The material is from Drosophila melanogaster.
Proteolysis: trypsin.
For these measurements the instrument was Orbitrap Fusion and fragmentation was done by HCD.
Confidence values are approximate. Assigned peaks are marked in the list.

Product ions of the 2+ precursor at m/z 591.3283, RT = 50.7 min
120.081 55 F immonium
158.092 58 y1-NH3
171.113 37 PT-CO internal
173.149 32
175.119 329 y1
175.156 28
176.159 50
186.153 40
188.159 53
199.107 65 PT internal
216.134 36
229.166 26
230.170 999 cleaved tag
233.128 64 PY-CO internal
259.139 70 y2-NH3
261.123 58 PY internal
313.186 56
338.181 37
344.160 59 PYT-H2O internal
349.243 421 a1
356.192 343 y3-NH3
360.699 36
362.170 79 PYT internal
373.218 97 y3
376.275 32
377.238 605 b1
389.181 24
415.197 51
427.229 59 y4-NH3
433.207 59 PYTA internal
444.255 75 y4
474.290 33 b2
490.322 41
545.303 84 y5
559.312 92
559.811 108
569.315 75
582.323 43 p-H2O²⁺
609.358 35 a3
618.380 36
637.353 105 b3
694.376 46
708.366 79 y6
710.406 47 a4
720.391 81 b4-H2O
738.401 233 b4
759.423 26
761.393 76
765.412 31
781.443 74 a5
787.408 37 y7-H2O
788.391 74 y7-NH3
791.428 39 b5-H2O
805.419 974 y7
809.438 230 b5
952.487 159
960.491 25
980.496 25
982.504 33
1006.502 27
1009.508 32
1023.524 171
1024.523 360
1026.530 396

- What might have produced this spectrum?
  (+229.16)-FPYTAPTR
Posterior probability: 0.99

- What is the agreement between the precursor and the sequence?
  theoretical_mz=591.3295; error=-1.9 ppm.

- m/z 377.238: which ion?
  The identity of the m/z 377.238 peak is b1: the first residue (F), charge 1+.

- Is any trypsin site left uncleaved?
  Zero.

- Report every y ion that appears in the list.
  y1, y3, y4, y5, y6 and y7.